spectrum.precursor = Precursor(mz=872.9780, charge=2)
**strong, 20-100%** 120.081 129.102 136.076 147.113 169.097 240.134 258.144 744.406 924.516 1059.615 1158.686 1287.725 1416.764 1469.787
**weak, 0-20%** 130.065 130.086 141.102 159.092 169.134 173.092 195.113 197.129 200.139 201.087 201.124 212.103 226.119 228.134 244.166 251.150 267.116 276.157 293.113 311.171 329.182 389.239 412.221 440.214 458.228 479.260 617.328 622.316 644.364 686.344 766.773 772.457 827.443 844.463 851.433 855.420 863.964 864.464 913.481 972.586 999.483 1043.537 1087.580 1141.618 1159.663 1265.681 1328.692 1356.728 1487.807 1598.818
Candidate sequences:
- GSIAEEVSSIRNILEK | very strong
Mods: none | Chemical formula: C74H129N21O27 | Share of listed intensity explained: 62% | Bond coverage: 12 of 15 | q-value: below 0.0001 | Protein match: NFX1-type zinc finger-containing protein 1 (Znfx1, Q8R151) | Protein's organism: Mus musculus | Measured neutral mass: 1743.941 Da | Stretches of unproven order: S2-I3, S9-I10, R11-N12
Annotated peaks:
129.102 y1-H2O
130.086 y1-NH3
147.113 y1
173.092 AE-CO internal
200.139 NI-CO internal
201.087 AE internal
201.124 SI internal
228.134 NI internal
240.134 b3-H2O
258.144 b3
276.157 y2
311.171 b4-H2O
329.182 b4
389.239 y3
440.214 b5-H2O
458.228 b5
622.316 b12 2+
644.364 y11 2+
686.344 b7
744.406 y13 2+
772.457 y6
844.463 y15 2+
863.964 p-H2O 2+
864.464 p-NH3 2+
972.586 y8
1059.615 y9
1158.686 y10
1287.725 y11
1356.728 b13
1416.764 y12
1469.787 b14
1487.807 y13
1598.818 b15

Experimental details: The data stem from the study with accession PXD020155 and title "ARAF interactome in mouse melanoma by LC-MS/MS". Material from Mus musculus was analysed. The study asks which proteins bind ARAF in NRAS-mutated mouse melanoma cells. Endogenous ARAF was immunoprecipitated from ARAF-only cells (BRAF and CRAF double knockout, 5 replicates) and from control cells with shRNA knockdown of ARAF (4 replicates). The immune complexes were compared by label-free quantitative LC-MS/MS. Conditions of this sample: strain: NRAS-mutated mouse melanoma cells; material: cultured melanoma cells; medium: HAM F-12 with 10% fetal bovine serum; extract: anti-ARAF immunoprecipitation, on-bead tryptic digest. Digestion: trypsin. Precursors were fragmented using HCD; instrument: Q Exactive HF-X.